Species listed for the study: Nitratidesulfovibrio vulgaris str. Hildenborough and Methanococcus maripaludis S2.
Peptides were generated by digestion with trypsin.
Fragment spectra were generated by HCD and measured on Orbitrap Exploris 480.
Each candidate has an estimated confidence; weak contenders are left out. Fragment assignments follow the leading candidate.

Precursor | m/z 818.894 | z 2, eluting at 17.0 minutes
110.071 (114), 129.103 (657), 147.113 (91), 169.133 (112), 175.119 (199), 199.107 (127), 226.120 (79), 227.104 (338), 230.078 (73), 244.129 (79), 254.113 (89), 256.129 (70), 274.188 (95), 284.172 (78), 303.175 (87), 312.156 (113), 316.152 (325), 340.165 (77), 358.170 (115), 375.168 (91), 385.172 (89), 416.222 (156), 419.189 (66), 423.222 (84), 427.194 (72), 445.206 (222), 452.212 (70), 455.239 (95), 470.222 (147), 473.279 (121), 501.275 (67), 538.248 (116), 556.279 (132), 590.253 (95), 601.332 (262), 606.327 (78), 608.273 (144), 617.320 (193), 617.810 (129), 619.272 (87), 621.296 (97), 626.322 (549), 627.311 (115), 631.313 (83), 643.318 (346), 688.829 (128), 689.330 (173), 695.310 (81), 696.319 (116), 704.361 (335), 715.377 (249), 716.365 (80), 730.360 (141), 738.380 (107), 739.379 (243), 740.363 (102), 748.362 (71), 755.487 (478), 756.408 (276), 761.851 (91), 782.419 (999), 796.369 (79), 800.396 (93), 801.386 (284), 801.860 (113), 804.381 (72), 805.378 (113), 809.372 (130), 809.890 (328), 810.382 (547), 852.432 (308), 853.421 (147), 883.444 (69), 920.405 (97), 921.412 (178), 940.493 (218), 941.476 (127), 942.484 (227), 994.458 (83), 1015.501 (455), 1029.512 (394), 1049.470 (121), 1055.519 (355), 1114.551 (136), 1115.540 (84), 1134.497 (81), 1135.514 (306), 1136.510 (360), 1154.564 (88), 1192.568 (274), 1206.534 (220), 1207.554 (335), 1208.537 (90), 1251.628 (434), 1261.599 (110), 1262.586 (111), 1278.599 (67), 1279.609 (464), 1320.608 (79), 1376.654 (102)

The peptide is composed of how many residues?
Residue count: 14.

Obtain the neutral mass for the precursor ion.
Computed: 1635.773 Da. Method: (m/z − 1.00728) × 2.

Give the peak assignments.
147.113  y1
284.172  y2
455.239  y4
556.279  y5
643.318  y6
756.408  y7
942.484  y8
1029.512  y9
1192.568  y10
1279.609  y11
704.361  y12(2+)
230.078  b2
358.170  b3
445.206  b4
608.273  b5
695.310  b6
994.458  b8
129.103  y1-H2O
738.380  y7-H2O
739.379  y7-NH3
1261.599  y11-H2O
1262.586  y11-NH3
631.313  y11-H2O(2+)
340.165  b3-H2O
427.194  b4-H2O
590.253  b5-H2O
809.890  prec-H2O(2+)
810.382  prec-NH3(2+)
110.071  imm H

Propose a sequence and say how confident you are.
NDKSYSWLSTGNHK (confident, 99%)

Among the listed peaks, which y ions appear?
y1, y2, y4, y5, y6, y7, y8, y9, y10, y11 and y12.

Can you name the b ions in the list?
b2, b3, b4, b5, b6 and b8.

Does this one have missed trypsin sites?
1, after K3.

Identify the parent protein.
Large ribosomal subunit protein eL15 (rpl15e, P61370, Methanococcus maripaludis), residues 142 to 155.